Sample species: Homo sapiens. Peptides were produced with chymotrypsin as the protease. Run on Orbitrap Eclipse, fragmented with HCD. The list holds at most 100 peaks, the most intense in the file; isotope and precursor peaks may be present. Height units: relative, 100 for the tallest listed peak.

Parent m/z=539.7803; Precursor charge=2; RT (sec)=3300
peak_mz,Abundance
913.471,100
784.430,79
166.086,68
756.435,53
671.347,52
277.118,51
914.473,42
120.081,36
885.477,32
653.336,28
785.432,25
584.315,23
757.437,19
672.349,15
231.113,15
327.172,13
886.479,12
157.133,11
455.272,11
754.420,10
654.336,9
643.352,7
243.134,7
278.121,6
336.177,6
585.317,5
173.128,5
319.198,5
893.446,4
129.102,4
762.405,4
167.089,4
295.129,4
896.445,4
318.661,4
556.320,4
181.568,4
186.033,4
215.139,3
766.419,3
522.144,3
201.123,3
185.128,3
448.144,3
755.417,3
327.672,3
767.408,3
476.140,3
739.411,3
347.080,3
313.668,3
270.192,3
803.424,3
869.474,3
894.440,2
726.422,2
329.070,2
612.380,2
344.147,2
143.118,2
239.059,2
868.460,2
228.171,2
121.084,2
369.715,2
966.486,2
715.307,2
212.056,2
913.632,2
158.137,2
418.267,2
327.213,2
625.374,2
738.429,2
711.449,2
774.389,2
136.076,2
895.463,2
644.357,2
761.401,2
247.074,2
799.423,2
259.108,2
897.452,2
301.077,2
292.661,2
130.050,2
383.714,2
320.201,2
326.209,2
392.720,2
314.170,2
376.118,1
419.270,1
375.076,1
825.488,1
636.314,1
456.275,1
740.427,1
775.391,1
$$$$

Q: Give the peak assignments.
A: 120.081 imm. F, 121.084 imm. F 13C, 166.086 y1, 167.089 y1 13C, 173.128 int SL-CO, 201.123 int SL, 215.139 int LE-CO, 243.134 int LE, 270.192 b2, 277.118 y2-H2O, 278.121 y2-H2O 13C, 292.661 b5 2+, 295.129 y2, 327.172 b6-H2O 2+, 327.213 b3, 327.672 b6-H2O 2+ 13C, 336.177 b6 2+, 383.714 b7-H2O 2+, 392.720 b7 2+, 455.272 b4, 456.275 b4 13C, 556.320 a5, 584.315 b5, 585.317 b5 13C, 643.352 a6, 644.357 a6 13C, 653.336 b6-H2O, 654.336 b6-H2O 13C, 671.347 b6, 672.349 b6 13C, 756.435 a7, 757.437 a7 13C, 766.419 b7-H2O, 767.408 b7-NH3, 784.430 b7, 785.432 b7 13C, 885.477 a8, 886.479 a8 13C, 895.463 b8-H2O, 896.445 b8-NH3, 897.452 b8-NH3 13C, 913.471 b8, 914.473 b8 13C

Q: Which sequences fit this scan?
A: RIGQESLEF
Estimated confidence: 99%